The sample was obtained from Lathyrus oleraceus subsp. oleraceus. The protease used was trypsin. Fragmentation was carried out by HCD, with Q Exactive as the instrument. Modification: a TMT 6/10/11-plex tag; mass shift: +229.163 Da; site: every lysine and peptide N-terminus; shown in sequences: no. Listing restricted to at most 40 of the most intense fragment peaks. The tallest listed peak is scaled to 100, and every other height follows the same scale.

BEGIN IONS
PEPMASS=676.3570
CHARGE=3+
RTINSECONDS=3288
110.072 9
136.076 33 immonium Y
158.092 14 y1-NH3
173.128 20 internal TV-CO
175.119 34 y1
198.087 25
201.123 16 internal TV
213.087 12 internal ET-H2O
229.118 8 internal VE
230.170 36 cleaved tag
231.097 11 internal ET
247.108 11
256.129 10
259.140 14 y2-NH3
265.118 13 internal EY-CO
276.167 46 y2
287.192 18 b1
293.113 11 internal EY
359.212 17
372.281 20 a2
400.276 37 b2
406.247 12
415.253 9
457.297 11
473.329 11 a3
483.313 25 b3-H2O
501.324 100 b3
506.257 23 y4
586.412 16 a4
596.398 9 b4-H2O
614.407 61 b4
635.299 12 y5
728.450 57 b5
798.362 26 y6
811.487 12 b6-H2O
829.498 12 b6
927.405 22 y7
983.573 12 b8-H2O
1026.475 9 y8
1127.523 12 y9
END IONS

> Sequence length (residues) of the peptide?
A total of 16 residues.

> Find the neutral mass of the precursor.
(m/z − 1.00728) × 3 = 2026.049 Da.

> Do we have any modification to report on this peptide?
None to report.

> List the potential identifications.
#1 GITINTATVEYETETR (prob. 99%)